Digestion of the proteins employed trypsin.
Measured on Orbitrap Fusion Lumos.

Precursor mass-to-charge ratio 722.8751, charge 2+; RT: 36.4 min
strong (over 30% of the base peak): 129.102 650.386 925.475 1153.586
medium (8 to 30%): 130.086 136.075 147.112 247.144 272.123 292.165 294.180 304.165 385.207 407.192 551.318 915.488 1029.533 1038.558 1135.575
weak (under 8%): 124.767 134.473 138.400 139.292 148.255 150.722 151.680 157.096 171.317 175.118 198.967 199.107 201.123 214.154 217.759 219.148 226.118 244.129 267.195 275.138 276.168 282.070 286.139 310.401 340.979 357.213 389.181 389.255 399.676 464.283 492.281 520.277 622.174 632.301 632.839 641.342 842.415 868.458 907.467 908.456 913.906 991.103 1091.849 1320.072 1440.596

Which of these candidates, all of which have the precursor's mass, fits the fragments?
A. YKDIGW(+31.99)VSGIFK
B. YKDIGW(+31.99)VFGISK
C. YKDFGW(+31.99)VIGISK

It's A: YKDIGW(+31.99)VSGIFK. Series b and y, matched ions: 13 for A, 11 for B and 6 for C.

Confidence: probable
Annotation:
- 129.102: y1-H2O
- 1153.586: y10
- 650.386: y6
- 925.475: y8
- 407.192: b3
- 294.180: y2
- 292.165: b2
- 551.318: y5
- 1038.558: y9
- 147.112: y1
- 136.075: imm Y
- 1135.575: y10-H2O
- 130.086: y1-NH3
- 907.467: y8-H2O
- 868.458: y7
- 464.283: y4
- 389.181: b3-H2O
- 275.138: b2-NH3
- 357.213: int. KDI
- 641.342: y11^2+
- 286.139: int. DIG
- 908.456: y8-NH3
- 492.281: a4
- 520.277: b4
- 244.129: int. KD
- 276.168: y2-H2O
- 389.255: y3-H2O